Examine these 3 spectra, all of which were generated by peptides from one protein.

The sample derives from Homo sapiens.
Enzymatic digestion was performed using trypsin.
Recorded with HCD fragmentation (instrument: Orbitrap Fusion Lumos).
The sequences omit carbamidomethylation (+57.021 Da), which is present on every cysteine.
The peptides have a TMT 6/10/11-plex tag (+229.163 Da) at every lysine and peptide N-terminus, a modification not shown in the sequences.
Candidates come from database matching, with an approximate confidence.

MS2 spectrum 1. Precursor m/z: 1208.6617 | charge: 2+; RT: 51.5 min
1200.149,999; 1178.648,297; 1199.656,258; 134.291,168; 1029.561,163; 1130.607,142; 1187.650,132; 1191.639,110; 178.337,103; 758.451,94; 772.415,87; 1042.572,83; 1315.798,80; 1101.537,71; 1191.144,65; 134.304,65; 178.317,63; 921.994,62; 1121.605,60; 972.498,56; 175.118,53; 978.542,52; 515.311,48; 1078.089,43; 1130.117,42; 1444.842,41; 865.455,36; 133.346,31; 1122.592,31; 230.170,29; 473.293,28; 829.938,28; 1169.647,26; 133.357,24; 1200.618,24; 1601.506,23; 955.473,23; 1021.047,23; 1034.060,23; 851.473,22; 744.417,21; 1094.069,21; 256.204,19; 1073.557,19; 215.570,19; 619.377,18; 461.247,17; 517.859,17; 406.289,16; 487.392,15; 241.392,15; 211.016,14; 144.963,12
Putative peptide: ERQEAEEAKEALLQASR
Certainty: 99%
Assignments:
m/z 175.118: y1+
m/z 230.170: intact tag
m/z 461.247: y4+
m/z 515.311: b2+
m/z 744.417: a4+
m/z 758.451: y7+
m/z 772.415: b4+
m/z 829.938: b10++
m/z 865.455: b11++
m/z 921.994: b12++
m/z 955.473: b6-NH3+
m/z 972.498: b6+
m/z 978.542: b13++
m/z 1021.047: y16-NH3++
m/z 1029.561: y16++
m/z 1034.060: b14-NH3++
m/z 1042.572: b14++
m/z 1078.089: b15++
m/z 1101.537: b7+
m/z 1121.605: b16++
m/z 1199.656: precursor-H2O++
m/z 1200.149: precursor-NH3++
m/z 1315.798: y10+
m/z 1444.842: y11+

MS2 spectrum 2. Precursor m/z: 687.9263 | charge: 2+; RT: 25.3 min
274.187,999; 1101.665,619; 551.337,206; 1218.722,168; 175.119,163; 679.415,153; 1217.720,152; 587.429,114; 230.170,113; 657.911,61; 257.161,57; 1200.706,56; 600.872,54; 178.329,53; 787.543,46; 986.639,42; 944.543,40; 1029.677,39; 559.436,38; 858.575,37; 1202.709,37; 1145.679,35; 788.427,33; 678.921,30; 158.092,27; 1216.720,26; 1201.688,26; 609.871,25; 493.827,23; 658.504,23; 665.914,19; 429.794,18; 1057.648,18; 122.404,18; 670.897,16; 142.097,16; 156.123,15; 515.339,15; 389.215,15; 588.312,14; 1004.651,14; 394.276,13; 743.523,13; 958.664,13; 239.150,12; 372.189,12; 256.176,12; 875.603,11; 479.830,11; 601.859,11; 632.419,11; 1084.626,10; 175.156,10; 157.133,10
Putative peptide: KVTAQDVR
Certainty: 99%
Assignments:
m/z 158.092: y1-NH3+
m/z 175.119: y1+
m/z 230.170: intact tag
m/z 256.176: y2-H2O+
m/z 257.161: y2-NH3+
m/z 274.187: y2+
m/z 372.189: y3-NH3+
m/z 389.215: y3+
m/z 429.794: b4++
m/z 493.827: b5++
m/z 551.337: b6++
m/z 559.436: a1+
m/z 587.429: b1+
m/z 588.312: y5+
m/z 600.872: b7++
m/z 658.504: a2+
m/z 678.921: precursor-H2O++
m/z 679.415: precursor-NH3++
m/z 787.543: b3+
m/z 788.427: y7+
m/z 858.575: b4+
m/z 986.639: b5+
m/z 1101.665: b6+

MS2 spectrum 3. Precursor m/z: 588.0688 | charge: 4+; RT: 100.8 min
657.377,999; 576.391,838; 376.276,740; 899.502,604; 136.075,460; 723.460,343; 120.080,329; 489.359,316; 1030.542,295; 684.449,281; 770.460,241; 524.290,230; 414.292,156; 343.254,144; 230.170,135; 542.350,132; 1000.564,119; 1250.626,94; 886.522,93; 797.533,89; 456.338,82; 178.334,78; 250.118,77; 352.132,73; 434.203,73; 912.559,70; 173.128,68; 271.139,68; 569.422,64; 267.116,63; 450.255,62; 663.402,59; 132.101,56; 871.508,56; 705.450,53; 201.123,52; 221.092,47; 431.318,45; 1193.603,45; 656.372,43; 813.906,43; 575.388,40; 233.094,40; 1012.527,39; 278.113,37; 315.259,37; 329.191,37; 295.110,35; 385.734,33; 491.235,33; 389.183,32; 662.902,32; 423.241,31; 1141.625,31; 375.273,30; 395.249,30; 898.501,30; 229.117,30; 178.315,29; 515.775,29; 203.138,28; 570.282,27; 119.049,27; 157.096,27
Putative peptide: IAQDLEMYGVNYFSIK
Certainty: 99%
Assignments:
m/z 120.080: immonium F
m/z 136.075: immonium Y
m/z 157.096: internal GV
m/z 173.128: internal SI-CO
m/z 201.123: internal SI
m/z 221.092: internal YG
m/z 229.117: internal DL
m/z 230.170: intact tag
m/z 250.118: internal NY-CO
m/z 267.116: internal MY-CO
m/z 271.139: internal GVN
m/z 278.113: internal NY
m/z 295.110: internal MY
m/z 315.259: a1+
m/z 343.254: b1+
m/z 352.132: internal MYG
m/z 376.276: y1+
m/z 414.292: b2+
m/z 434.203: internal YGVN
m/z 489.359: y2+
m/z 542.350: b3+
m/z 576.391: y3+
m/z 657.377: b4+
m/z 705.450: y4-H2O+
m/z 723.460: y4+
m/z 770.460: b5+
m/z 871.508: a6+
m/z 886.522: y5+
m/z 899.502: b6+
m/z 1000.564: y6+
m/z 1012.527: b7-H2O+
m/z 1030.542: b7+
m/z 1193.603: b8+
m/z 1250.626: b9+

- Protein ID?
  Moesin (MSN, P26038).

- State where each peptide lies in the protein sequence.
  KVTAQDVR (64-71), IAQDLEMYGVNYFSIK (194-209), ERQEAEEAKEALLQASR (392-408).

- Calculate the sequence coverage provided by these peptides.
  Sequence coverage is 7% (41 of 577 residues).